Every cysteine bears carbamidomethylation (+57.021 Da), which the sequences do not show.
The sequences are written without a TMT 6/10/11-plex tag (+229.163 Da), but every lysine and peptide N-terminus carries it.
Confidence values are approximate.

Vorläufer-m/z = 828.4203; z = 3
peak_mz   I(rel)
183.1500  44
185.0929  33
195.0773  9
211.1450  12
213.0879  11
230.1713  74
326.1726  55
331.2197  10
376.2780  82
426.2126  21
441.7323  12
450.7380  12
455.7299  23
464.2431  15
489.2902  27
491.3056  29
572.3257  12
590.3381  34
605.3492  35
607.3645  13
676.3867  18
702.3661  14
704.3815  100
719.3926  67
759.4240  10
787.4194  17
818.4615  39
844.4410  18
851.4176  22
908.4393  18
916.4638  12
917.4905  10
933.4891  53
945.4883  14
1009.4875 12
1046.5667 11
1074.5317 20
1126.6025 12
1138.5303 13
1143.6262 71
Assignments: 376.2780 y1 | 491.3056 y2 | 605.3492 y3 | 719.3926 y4 | 818.4615 y5 | 933.4891 y6 | 1046.5667 y7 | 1143.6262 y8 | 331.2197 b1 | 489.2902 b3 | 590.3381 b4 | 704.3815 b5 | 851.4176 b6 | 908.4393 b7 | 1009.4875 b8 | 1138.5303 b9 | 702.3661 y4-NH3 | 916.4638 y6-NH3 | 1126.6025 y8-NH3 | 572.3257 b4-H2O | 787.4194 b6-CH4SO | 844.4410 b7-CH4SO | 945.4883 b8-CH4SO | 1074.5317 b9-CH4SO | 676.3867 a5 | 183.1500 int PI-CO | 211.1450 int PI | 326.1726 int PIN[+0.9840] | 230.1713 cleaved tag
Candidate sequences:
* TGTTNM[+15.9949]GTETTPIN[+0.9840]VNNDK	firm
Theoretical neutral mass: 2482.2263 Da
Share of listed intensity explained: 85%
Cleavages seen: 16 of 18
From protein: Putative cell wall binding repeat 2-containing protein (Dhaf_4483, B8FWI6)
Residues: 819-837
Neutral mass: 2482.239 Da
Residues whose order the peaks leave open: G2-T3

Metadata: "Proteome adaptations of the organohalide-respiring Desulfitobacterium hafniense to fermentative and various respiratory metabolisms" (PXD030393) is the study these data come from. This one is from Desulfitobacterium hafniense DCB-2. Recorded for this sample: strain: DCB-2; material: cells; extract: OFF-Gel peptide fraction; fraction: 01. The digestion used trypsin. Acquired on Orbitrap Fusion Lumos with HCD.